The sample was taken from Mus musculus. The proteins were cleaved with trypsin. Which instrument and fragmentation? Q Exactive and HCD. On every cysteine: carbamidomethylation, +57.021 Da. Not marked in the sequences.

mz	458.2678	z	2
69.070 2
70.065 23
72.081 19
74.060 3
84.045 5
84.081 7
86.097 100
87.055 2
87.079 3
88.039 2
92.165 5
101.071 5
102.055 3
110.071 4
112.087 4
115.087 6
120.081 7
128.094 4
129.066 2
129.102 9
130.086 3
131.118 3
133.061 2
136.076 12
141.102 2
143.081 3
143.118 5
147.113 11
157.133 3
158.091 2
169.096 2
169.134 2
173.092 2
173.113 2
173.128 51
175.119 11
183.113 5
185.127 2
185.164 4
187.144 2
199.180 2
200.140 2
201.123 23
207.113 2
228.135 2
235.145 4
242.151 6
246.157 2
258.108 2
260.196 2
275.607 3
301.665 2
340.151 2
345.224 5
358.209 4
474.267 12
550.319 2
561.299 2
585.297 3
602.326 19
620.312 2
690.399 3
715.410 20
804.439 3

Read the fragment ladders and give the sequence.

The precursor m/z of 458.2678 at charge 2+ translates to a neutral mass of 914.521 Da.

Beginning at water plus a proton (19.018), read the y ions from the C-terminus:
y1 175.119: +156.101 = R
y2 246.157: +71.038 = A
y3 345.224: +99.067 = V
y4 474.267: +129.043 = E
y5 602.326: +128.059 = Q
y6 715.410: +113.084 = L/I
How far from the last y ion to MH+? 200.12 = possibly L/I + S, or T + V (order not shown)

These singly charged ions give only part of the sequence: <200.12>LQEVAR. I and L are not distinguished.

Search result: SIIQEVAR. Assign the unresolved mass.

200.12: SI, 200.116 by calculation
The whole peptide comes to 914.519 Da, against 914.521 measured.

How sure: firm
Peak annotations: 72.08 -> imm. V, 84.05 -> imm. E-H2O, 86.10 -> imm. L/I, 101.07 -> imm. Q, 102.06 -> imm. E, 112.09 -> imm. R-NH3, 158.09 -> y1-NH3, 173.13 -> a2, 175.12 -> y1, 183.11 -> b2-H2O, 201.12 -> b2, 242.15 -> internal-IQ, 246.16 -> y2, 258.11 -> internal-QE, 301.67 -> y5²⁺, 345.22 -> y3, 358.21 -> y6²⁺, 474.27 -> y4, 585.30 -> y5-NH3, 602.33 -> y5, 715.41 -> y6